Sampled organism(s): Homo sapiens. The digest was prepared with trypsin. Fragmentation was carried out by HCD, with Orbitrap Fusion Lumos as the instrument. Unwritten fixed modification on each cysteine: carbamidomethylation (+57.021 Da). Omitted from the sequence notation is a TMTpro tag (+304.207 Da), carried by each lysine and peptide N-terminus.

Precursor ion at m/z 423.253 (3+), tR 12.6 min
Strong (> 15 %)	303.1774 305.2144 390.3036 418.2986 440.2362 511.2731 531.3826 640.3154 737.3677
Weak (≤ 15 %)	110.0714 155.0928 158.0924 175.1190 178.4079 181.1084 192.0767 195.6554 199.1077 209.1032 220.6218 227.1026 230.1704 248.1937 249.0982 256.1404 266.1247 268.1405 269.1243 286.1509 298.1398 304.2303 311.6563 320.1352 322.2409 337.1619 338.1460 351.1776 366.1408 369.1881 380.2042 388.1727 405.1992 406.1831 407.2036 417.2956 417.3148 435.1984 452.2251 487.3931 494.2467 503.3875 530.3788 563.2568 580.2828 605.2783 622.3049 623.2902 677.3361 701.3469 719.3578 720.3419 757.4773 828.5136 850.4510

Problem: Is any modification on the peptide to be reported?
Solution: No.

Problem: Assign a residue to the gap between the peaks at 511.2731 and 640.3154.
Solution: Subtraction gives 129.0423, which matches the residue mass of glutamate (E) (129.0426).

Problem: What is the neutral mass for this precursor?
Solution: Evaluating 3 × (m/z − 1.00728) gives 1266.737 Da.

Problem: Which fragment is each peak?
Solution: y(1) +R (175.1190); y(2) +Q (303.1774); y(3) +H (440.2362); y(3)++ (220.6218); y(4) +A (511.2731); y(4)++ (256.1404); y(5) +E (640.3154); y(6) +P (737.3677); y(6)++ (369.1881); y(7) +L (850.4510); b(1) +I (418.2986); b(2) +L (531.3826); b(4) +PE (757.4773); b(5) +A (828.5136); y(1)-NH3 (158.0924); y(2)-NH3 (286.1509); y(4)-NH3 (494.2467); y(5)-H2O (622.3049); y(5)-NH3 (623.2902); y(5)-H2O++ (311.6563); y(6)-H2O (719.3578); y(6)-NH3 (720.3419); a(1) (390.3036); a(2) (503.3875); internal-AH-CO (181.1084); internal-PE-CO (199.1077); internal-AH (209.1032); internal-PE (227.1026); internal-HQ (266.1247); internal-PEA (298.1398); internal-EAH-H2O (320.1352); internal-AHQ (337.1619); internal-EAH (338.1460); internal-PEAH (435.1984); internal-PEAHQ (563.2568); H immonium (110.0714); cleaved tag (305.2144)

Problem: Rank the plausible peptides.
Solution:
#1 ILPEAHQR (99%)